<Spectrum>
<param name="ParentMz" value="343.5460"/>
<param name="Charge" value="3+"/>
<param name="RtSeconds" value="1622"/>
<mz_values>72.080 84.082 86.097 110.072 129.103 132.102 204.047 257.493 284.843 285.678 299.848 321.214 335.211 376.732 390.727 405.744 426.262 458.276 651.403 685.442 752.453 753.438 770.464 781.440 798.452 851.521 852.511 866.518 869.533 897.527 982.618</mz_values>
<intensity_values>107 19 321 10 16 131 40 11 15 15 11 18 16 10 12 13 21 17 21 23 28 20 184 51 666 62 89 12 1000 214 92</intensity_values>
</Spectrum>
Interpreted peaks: a7 (869.533); b6 (798.452); immonium L/I (86.097); b7 (897.527); a6 (770.464); y1 (132.102); immonium V (72.080); b6-NH3 (781.440); b5-H2O (651.403); immonium K-NH3 (84.082); b5(2+) (335.211); b4(2+) (285.678); b6-H2O(2+) (390.727)
Peptide call: RERKVEVI, almost certain
PTMs: none
Formula: C44H81N15O13
Calculated monoisotopic mass: 1027.6138 Da
Explained intensity: 84%
Order taken from the database: R1-K4

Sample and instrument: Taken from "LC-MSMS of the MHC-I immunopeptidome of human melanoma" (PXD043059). The sample under study is from Homo sapiens. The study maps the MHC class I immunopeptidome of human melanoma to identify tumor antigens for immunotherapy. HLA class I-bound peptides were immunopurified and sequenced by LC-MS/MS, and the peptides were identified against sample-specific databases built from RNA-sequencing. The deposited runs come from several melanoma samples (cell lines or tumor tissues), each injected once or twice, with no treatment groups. Sample conditions: extract: MHC class I immunoprecipitated peptides. Enzyme field: none; sample not digested. Data acquired on orbitrap.